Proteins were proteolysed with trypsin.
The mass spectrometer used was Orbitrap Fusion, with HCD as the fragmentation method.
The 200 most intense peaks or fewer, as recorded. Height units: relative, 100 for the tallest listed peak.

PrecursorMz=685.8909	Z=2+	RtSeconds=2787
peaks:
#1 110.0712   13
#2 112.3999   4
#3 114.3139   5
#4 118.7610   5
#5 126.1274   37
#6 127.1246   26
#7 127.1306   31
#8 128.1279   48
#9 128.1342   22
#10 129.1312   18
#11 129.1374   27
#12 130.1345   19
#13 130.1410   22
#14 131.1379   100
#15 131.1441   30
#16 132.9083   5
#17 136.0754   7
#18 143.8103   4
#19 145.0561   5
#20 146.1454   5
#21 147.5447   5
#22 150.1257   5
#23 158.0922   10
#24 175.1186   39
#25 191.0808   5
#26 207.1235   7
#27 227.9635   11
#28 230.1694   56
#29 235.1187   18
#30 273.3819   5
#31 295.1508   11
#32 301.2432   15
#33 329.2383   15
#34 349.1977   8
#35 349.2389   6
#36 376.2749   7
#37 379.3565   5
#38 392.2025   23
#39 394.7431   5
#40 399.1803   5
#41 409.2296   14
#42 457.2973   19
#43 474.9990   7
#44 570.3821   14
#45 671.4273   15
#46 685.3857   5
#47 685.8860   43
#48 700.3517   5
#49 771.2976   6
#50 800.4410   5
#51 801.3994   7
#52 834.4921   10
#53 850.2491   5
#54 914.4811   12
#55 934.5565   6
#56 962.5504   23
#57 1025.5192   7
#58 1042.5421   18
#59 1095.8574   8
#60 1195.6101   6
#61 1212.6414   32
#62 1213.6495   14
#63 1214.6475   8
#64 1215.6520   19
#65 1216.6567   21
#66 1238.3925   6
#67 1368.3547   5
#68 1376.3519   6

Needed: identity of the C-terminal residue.
Arginine, symbol R.

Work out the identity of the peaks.
reporter ion = 131.1379 | whole tag = 230.1694 | reporter ion = 128.1279 | parent++ = 685.8860 | y1 = 175.1186 | reporter ion = 126.1274 | reporter ion = 127.1306 | reporter ion = 131.1441 | reporter ion = 129.1374 | reporter ion = 127.1246 | b6 = 962.5504 | y3-NH3 = 392.2025 | reporter ion = 128.1342 | reporter ion = 130.1410 | reporter ion = 130.1345 | b2 = 457.2973 | y8 = 1042.5421 | reporter ion = 129.1312 | internal PH = 235.1187 | b1 = 329.2383 | b4 = 671.4273 | a1 = 301.2432 | y3 = 409.2296 | b3 = 570.3821 | H immonium = 110.0712 | y7 = 914.4811 | y2-NH3 = 295.1508 | b5 = 834.4921 | y1-NH3 = 158.0922 | y6 = 801.3994 | internal PH-CO = 207.1235 | y8-NH3 = 1025.5192 | Y immonium = 136.0754 | a6 = 934.5565 | y5 = 700.3517

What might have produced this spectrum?
1. (+229.16)-VQITYQPHR, probability 0.99